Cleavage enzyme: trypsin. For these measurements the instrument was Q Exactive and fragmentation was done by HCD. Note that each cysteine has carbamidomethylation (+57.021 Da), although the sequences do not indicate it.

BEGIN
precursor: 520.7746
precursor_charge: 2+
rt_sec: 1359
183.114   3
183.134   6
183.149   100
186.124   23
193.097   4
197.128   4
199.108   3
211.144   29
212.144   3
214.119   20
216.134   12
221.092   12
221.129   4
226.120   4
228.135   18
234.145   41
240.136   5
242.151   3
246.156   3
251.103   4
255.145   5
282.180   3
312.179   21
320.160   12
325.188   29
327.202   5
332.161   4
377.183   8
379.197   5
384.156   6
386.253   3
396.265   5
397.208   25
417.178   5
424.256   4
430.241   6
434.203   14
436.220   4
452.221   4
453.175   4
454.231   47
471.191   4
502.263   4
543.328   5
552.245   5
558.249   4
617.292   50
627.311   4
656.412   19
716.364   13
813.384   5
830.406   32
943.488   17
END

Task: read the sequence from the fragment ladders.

The precursor sits at m/z 520.7746 with charge 2+, so the neutral mass is 1039.535 Da.

y series | from C-terminus | start H2O + H+ (19.018):
y2 234.145: +215.127 = a gap that could be K + S
y3 397.208: +163.063 = Y
y4 454.231: +57.023 = G
y5 617.292: +163.061 = Y
y6 716.364: +99.072 = V
y7 830.406: +114.042 = N
y8 943.488: +113.082 = L/I
Final y -> MH+: 97.05 = P

The b ladder begins at 1.007 (a proton) and is read from the N-terminus:
b2 211.144: +210.137 = a gap that could be L/I + P
b3 325.188: +114.044 = N
b4 424.256: +99.068 = V

What the steps support is PLNVYGY[gap 215.127]; they leave the rest open. L is written for L/I.

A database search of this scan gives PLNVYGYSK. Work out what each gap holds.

215.127: SK, 215.127 by calculation
The peptide's calculated mass is 1039.534 Da.

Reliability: confident
What each peak is: {"183.15": "a2", "186.12": "int. NV-CO", "193.10": "int. YG-CO", "211.14": "b2", "214.12": "int. NV", "216.13": "y2-H2O", "221.09": "int. YG", "228.14": "int. LN", "234.15": "y2", "251.10": "int. YS", "320.16": "int. VYG", "325.19": "b3", "327.20": "int. LNV", "377.18": "int. NVY", "379.20": "y3-H2O", "384.16": "int. YGY", "397.21": "y3", "424.26": "b4", "434.20": "int. NVYG", "436.22": "y4-H2O", "454.23": "y4", "471.19": "int. YGYS", "617.29": "y5", "627.31": "b6-NH3", "716.36": "y6", "813.38": "y7-NH3", "830.41": "y7", "943.49": "y8"}